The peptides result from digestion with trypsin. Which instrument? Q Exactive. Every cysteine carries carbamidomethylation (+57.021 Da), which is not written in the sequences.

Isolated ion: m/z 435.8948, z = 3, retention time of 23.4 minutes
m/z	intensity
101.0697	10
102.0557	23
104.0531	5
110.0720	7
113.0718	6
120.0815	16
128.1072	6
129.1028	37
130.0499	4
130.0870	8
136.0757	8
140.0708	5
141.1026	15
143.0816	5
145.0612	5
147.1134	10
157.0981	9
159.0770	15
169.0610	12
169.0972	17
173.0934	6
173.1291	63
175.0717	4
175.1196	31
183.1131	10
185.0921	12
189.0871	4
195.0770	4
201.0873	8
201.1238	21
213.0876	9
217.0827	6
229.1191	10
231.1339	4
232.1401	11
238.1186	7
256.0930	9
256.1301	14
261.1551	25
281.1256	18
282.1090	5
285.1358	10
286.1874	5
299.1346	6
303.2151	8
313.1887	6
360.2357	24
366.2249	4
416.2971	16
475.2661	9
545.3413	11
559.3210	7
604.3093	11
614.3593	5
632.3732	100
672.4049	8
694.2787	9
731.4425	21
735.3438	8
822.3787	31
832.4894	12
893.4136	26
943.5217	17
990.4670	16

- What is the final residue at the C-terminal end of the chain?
  R, arginine.

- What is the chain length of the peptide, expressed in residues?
  The peptide has 12 residues.

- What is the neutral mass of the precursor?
  Multiplying (m/z − 1.00728) by 3 gives a neutral mass of 1304.663 Da.

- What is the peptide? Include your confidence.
  #1 EGSAETVSELKR, 99%

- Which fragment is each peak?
  175.12 -> y1 | 303.22 -> y2 | 416.30 -> y3 | 545.34 -> y4 | 632.37 -> y5 | 731.44 -> y6 | 366.22 -> y6^2 | 832.49 -> y7 | 286.19 -> y2-NH3 | 614.36 -> y5-H2O | 943.52 -> y8-H2O | 169.06 -> b2-H2O | 256.09 -> b3-H2O | 102.06 -> a1 | 159.08 -> a2

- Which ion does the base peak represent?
  The peak at m/z 632.3732 belongs to y5, i.e. the last 5 residues (SELKR), charge 1+.

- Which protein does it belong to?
  P-type Zn(2+) transporter (HMPREF9195_00295, A0AA87NNL1, Treponema medium), residues 524 to 535.

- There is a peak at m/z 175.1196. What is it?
  Ion: y1. m/z: 175.1196. Corresponds to the last residue (R), charge 1+.